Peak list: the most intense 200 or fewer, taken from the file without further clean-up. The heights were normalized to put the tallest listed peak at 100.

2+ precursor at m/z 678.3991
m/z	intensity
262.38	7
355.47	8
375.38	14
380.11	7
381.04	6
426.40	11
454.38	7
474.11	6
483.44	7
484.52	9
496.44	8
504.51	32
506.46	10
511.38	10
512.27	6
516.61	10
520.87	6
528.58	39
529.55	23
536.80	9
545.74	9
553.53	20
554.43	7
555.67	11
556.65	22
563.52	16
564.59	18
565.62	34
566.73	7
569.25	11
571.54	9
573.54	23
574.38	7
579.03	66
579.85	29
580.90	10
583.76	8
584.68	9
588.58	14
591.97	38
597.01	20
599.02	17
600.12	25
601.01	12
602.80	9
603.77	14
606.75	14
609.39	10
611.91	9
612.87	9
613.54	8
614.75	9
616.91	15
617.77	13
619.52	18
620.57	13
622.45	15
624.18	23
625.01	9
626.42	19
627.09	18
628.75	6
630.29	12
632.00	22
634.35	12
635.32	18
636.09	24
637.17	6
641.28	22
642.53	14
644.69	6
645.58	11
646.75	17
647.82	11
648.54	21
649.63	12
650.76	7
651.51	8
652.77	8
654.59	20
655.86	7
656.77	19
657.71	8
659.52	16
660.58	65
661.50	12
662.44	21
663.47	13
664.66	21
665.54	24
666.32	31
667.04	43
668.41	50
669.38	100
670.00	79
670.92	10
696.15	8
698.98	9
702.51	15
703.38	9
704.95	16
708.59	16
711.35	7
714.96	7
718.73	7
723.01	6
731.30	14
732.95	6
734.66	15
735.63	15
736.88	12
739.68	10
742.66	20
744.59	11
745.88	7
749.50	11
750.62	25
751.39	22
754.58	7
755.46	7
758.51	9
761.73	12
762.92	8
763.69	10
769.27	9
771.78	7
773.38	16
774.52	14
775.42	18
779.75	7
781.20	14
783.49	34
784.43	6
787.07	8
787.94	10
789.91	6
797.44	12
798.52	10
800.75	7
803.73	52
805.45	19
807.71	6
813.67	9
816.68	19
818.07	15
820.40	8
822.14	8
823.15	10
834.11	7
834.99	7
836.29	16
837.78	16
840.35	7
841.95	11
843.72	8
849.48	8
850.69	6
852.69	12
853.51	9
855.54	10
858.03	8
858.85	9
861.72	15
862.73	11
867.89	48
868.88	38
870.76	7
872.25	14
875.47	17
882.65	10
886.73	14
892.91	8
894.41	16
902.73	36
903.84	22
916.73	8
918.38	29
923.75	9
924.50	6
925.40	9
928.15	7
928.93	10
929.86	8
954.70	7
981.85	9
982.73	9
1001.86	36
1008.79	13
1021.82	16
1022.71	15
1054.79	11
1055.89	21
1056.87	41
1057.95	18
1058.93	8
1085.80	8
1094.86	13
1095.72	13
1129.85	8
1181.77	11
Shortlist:
#1 LLQVVDALELSR 99%
Modifications: none
Elemental formula: C60H106N16O19
Intensity explained: 16%
Backbone bonds with an ion: 10 of 11
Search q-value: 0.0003
Taxon: Selaginella moellendorffii
Peak annotations: {"262.38": "y2+", "375.38": "y3+", "504.51": "y4+", "803.73": "y7+", "902.73": "y8+", "1001.86": "y9+", "1129.85": "y10+", "565.62": "y10++", "355.47": "b3+", "454.38": "b4+", "553.53": "b5+", "668.41": "b6+", "739.68": "b7+", "852.69": "b8+", "981.85": "b9+", "1094.86": "b10+", "1181.77": "b11+", "669.38": "precursor-H2O++", "554.43": "b5+ isotope", "903.84": "y8+ isotope"}

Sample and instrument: The sample material stems from Selaginella moellendorffii. Experimental condition: run type: fraction series; material: green tissue; extract: native protein extract, size exclusion chromatography; fraction: SEC fraction 06. Digestion: trypsin. The peptides were measured on Orbitrap Fusion Lumos. Fragment masses are of low resolution, good to about 0.5 m/z.